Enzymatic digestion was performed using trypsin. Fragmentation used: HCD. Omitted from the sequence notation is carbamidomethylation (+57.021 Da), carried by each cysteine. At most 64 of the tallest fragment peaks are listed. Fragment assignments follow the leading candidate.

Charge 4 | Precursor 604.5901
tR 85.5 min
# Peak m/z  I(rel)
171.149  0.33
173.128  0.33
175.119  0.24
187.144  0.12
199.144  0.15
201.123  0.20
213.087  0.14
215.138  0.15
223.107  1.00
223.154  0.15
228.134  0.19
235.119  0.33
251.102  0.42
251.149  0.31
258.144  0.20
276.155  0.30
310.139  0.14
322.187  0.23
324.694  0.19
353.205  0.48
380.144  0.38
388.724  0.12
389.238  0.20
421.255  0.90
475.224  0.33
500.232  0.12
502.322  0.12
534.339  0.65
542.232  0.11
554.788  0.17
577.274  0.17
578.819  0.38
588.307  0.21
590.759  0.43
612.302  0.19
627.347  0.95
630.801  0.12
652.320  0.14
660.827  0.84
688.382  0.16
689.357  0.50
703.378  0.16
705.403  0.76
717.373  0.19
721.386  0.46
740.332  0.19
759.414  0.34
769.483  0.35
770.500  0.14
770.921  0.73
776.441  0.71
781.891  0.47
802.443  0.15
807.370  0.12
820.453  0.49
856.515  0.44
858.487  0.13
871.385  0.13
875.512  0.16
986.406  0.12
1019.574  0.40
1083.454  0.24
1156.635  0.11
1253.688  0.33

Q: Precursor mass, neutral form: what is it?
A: 2414.331 Da, from (m/z − 1.00728) × 4.

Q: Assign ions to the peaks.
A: internal YS-CO (223.107), y11^2 (627.347), b4 (421.255), b7 (705.403), y14^2 (770.921), b8 (776.441), b5 (534.339), y15^2 (820.453), b7^2 (353.205), y13^2 (721.386), y8 (856.515), internal YS (251.102), y9 (1019.574), y10^2 (578.819), y7 (769.483), b8-NH3 (759.414), internal VV-CO (171.149), internal PH (235.119), y11 (1253.688), b2 (251.149), y2 (276.155), b3 (322.187), y2-H2O (258.144), y3 (389.238), internal LN (228.134), b6^2 (324.694), b9 (875.512), b7-NH3 (688.382), a2 (223.154), internal VV (199.144), b9-NH3 (858.487), b8^2 (388.724), y4 (502.322), y10 (1156.635)

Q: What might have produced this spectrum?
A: HLAVLNGAVVSTPHYSPGLLIEK
Confidence: 99%